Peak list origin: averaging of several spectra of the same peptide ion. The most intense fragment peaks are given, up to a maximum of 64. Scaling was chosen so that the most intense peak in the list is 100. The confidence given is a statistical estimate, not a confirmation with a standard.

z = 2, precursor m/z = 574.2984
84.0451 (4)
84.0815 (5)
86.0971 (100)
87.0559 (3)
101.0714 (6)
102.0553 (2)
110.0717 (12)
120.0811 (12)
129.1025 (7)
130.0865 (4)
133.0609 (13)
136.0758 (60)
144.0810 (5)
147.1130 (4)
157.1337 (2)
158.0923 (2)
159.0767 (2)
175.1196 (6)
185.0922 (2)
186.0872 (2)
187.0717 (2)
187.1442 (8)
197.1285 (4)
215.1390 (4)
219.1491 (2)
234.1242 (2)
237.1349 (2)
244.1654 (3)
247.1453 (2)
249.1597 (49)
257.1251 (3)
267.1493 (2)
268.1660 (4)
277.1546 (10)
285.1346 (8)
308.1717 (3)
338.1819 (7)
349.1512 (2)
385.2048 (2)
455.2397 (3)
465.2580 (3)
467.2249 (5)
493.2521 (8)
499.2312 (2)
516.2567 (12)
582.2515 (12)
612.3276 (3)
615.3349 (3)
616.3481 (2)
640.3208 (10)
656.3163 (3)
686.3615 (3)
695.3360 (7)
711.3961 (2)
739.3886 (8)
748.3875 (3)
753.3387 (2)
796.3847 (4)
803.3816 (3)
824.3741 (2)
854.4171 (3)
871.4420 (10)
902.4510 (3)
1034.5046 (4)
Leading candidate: IYGQAVHFVN [99%]
Modifications: none
Protein's organism: Escherichia coli
Order not fixed by the main ion series: G3-Q4, A5-V6, F8-V9
Fragment matches: Imm-Q-NH3 (84.0451), Imm-L/I (86.0971), Imm-N (87.0559), Imm-Q (101.0714), Imm-H (110.0717), Imm-F (120.0811), y1 (133.0609), Imm-Y (136.0758), GQ-CO internal (158.0923), GQ internal (186.0872), FV-CO internal (219.1491), VH internal (237.1349), FV internal (247.1453), a2 (249.1597), GQA internal (257.1251), b2 (277.1546), HF internal (285.1346), AVH internal (308.1717), YGQ internal (349.1512), b7++ (385.2048), AVHF internal (455.2397), y4-NH3 (499.2312), y4 (516.2567), y6 (686.3615), y8-NH3 (854.4171), y8 (871.4420), y9 (1034.5046)

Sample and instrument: Biological source: Escherichia coli. Fragmentation | HCD.